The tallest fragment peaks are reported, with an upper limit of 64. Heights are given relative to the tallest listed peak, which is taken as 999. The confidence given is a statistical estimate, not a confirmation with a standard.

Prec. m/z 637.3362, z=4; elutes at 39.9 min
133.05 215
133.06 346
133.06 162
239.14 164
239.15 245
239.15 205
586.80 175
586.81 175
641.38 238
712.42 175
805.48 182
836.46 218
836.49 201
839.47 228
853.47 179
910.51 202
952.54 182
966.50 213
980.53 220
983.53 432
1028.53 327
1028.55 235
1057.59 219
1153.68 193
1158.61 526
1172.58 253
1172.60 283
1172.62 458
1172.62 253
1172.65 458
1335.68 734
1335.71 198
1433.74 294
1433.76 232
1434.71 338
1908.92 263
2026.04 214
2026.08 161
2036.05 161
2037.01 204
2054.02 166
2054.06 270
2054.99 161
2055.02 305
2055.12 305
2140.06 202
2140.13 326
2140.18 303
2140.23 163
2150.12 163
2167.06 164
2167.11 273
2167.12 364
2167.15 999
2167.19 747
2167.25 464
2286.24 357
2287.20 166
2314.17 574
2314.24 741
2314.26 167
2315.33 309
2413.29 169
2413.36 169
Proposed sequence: GKGRELPTAFDYVEFTRSLFVN (99%)
PTMs: none; Calculated mass: 2545.2965 Da; Mass error: +7.5 ppm; Bonds covered: 11 of 21; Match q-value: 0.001; Taxon: Homo sapiens
Assigned peaks: 133.06 (y1) | 836.46 (y7) | 983.53 (y8) | 641.38 (b6) | 839.47 (b8) | 910.51 (b9) | 1057.59 (b10) | 1172.60 (b11) | 586.81 (b11++) | 1335.68 (b12) | 1434.71 (b13) | 2055.02 (b18) | 966.50 (y8-NH3) | 2287.20 (y19-NH3) | 1172.58 (y20-NH3++) | 2037.01 (b18-H2O) | 2150.12 (b19-H2O)

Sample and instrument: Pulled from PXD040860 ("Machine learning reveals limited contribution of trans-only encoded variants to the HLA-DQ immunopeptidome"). The origin of the sample is Homo sapiens. Conditions of this sample: run type: fraction series; strain: IHW09023; material: HLA-homozygous B lymphoblastoid cells; medium: RPMI with 15% fetal bovine serum and sodium pyruvate; extract: HLA-DQ-bound peptides (SPVL3 antibody affinity eluate); fraction: RP-HPLC fraction 27. Which protease was used? None; the peptides were measured undigested. Instrument used: TripleTOF 5600.